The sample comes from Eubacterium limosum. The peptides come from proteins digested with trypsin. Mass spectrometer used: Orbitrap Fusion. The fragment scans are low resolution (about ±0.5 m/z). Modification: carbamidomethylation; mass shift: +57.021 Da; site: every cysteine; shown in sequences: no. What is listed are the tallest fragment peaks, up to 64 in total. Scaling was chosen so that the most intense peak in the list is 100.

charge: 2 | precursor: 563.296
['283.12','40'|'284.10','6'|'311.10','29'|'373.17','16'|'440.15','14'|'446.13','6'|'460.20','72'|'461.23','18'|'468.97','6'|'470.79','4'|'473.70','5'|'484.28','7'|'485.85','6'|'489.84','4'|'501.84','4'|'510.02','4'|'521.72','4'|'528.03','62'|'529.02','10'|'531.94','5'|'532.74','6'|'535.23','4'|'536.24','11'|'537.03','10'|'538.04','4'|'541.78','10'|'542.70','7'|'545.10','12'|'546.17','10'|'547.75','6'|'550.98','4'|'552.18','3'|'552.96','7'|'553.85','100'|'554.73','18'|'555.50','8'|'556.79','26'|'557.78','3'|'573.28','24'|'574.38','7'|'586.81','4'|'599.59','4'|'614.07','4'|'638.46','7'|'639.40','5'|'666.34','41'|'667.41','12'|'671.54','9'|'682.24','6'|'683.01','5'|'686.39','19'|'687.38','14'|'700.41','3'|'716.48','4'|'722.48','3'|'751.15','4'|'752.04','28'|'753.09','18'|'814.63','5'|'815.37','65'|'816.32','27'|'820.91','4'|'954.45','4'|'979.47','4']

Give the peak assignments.
a2 283.12
b2 311.10
y3 373.17
b3 440.15
y4 460.20
y4 M+1 461.23
b4-H2O 535.23
precursor-H2O²⁺ 553.85
y5 573.28
y5 M+1 574.38
b5 666.34
b5 M+1 667.41
y6 686.39
y7 815.37
y7 M+1 816.32
b8 979.47

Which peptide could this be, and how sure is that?
FYELLSPEK (99%)

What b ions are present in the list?
b2, b3, b5 and b8.

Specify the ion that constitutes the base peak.
mz=553.85; ion=precursor-H2O²⁺; description=the whole peptide after loss of water